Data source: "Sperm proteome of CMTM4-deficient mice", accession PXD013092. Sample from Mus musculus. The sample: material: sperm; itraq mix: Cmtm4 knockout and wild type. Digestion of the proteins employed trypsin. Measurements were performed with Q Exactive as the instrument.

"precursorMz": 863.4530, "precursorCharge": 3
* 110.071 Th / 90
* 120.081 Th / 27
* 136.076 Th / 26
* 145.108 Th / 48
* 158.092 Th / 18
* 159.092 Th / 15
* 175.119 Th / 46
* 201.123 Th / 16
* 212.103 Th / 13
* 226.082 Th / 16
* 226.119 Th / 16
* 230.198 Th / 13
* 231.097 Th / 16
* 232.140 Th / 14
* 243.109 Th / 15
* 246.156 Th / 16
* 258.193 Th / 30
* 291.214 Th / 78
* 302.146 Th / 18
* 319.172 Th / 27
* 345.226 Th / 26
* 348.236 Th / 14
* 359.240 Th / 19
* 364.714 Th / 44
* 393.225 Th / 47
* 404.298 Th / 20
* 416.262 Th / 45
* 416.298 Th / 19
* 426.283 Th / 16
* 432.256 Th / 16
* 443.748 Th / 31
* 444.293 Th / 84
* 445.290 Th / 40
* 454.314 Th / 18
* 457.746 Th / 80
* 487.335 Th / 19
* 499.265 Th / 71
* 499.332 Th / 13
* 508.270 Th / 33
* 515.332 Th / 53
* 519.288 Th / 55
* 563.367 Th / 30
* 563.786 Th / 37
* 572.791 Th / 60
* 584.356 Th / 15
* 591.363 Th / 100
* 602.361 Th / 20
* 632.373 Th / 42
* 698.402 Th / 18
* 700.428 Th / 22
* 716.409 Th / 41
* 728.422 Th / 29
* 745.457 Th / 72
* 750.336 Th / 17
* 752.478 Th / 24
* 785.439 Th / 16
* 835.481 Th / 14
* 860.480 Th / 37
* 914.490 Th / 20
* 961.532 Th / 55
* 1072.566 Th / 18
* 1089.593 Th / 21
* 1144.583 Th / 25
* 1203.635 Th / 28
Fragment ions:
y1	175.119
y2	232.140
y3	319.172
y4	432.256
y5	519.288
y6	632.373
y7	745.457
y8	860.480
y9	961.532
y10	1089.593
y11	1203.635
b1	258.193
b2	345.226
b3	444.293
b4	591.363
b5	728.422
b5^2+	364.714
b6	785.439
b6^2+	393.225
b7	914.490
b7^2+	457.746
b8^2+	508.270
b9	1144.583
b9^2+	572.791
y1-NH3	158.092
y3-NH3	302.146
y10-NH3	1072.566
b3-H2O	426.283
b8-H2O^2+	499.265
b9-H2O^2+	563.786
a1	230.198
a3	416.298
a4	563.367
a5	700.428
internal LS	201.123
internal ET	231.097
internal QN	243.109
imm. H	110.071
imm. F	120.081
intact tag	145.108
Ranking:
1) [+144.1021]-LSVFHGETEIQNQTDLLSLSGR, confident, 99%
PTMs: an iTRAQ 4-plex tag on the N-terminus
Theoretical neutral mass: 2587.3364 Da
Precursor error: +0.3 ppm
Intensity explained: 71%
Bond coverage: 20 of 21
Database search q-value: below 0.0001
Source protein: Isoleucine--tRNA ligase, cytoplasmic (Iars1, Q8BU30)
Location: 1129-1150
Residues whose order the peaks leave open: I10-Q11